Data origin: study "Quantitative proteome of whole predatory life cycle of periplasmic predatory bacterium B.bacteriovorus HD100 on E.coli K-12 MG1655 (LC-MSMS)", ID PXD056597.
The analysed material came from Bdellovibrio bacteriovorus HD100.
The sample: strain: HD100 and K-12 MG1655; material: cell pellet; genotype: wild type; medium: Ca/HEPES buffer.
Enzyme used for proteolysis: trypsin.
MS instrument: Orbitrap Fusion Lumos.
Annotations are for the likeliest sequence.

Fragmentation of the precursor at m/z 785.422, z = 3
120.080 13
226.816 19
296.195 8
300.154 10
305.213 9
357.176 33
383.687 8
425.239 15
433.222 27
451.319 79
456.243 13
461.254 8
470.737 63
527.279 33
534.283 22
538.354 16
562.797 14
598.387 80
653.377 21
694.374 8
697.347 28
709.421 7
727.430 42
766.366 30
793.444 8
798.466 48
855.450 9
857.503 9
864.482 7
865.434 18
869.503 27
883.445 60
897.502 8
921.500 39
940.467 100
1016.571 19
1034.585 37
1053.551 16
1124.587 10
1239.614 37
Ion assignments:
ion	m/z
y1	451.319
y2	598.387
y3	727.430
y4	798.466
y5	869.503
y6	1016.571
b2	534.283
b3	697.347
b5	883.445
b6	940.467
b7	1053.551
b8	1124.587
b9	1239.614
y3-H2O	709.421
b4-H2O	766.366
b5-H2O	865.434
a5	855.450
int LAD	300.154
int GLAD	357.176
F immonium	120.080
whole tag	305.213
Sequence: (tmtpro)-NDYSVGLADVFAAEFK(tmtpro) - 0.99
Mods: a TMTpro tag on the N-terminus and a TMTpro tag on K16
Monoisotopic mass: 2353.2451 Da
Share of listed intensity explained: 66%
Bond coverage: 13 of 15
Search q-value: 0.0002
Protein: Branched-chain amino acid ABC transporter, amino acid-binding protein (Bd3385, Q6MHZ9)
Position in protein: 171-186
Organism: Bdellovibrio bacteriovorus
Neutral mass: 2353.244 Da
Residues the ladder does not order: N1-D2, S4-V5